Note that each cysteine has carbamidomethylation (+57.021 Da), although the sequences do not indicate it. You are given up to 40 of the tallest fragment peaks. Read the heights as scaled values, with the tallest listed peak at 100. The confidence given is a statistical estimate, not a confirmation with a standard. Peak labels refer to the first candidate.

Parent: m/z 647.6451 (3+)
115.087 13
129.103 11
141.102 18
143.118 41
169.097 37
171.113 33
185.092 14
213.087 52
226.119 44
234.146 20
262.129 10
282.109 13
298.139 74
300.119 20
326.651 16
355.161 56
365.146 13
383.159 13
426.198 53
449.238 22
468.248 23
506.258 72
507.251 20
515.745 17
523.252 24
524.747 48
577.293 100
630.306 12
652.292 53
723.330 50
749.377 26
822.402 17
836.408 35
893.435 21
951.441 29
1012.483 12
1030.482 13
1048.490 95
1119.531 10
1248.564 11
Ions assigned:
* 129.103 = y1-H2O
* 141.102 = internal AP-CO
* 143.118 = a2
* 169.097 = internal AP
* 171.113 = b2
* 185.092 = internal PD-CO
* 213.087 = internal PD
* 226.119 = internal PQ
* 234.146 = y2
* 282.109 = internal PDS-H2O
* 298.139 = internal PAE
* 300.119 = internal PDS
* 355.161 = internal EPQ
* 426.198 = internal AEPQ
* 449.238 = y5
* 468.248 = b5
* 506.258 = y6
* 515.745 = y12-H2O 2+
* 523.252 = internal PAEPQ
* 524.747 = y12 2+
* 577.293 = y7
* 652.292 = internal PAEPQE
* 749.377 = y9
* 822.402 = b8
* 836.408 = y10
* 893.435 = b9
* 951.441 = y11
* 1030.482 = y12-H2O
* 1048.490 = y12
* 1119.531 = y13
* 1248.564 = y14
Leading candidate: VAPAEPQEAPDSTAAGGSASK
Confidence: 99%
Competing matches: none
Mods: none; Formula: C80H129N23O33; Monoisotopic mass: 1939.9123 Da; Precursor mass error: +0.6 ppm; Bond coverage: 12 of 20; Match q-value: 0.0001; Source protein: Triokinase/FMN cyclase (TKFC, Q3LXA3); Taxon: Homo sapiens; Observed mass: 1939.913 Da; Stretches of unproven order: V1-A2, P3-E5, P6-Q7, T13-A14, G17-A19, S20-K21

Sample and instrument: The origin of the sample is Homo sapiens. Recorded for this sample: material: laser-microdissected kidney biopsy tissue (FFPE); clinical group: idiopathic nephrotic syndrome. The sample was digested using trypsin. Acquisition details: instrument Orbitrap Exploris 480, fragmentation HCD.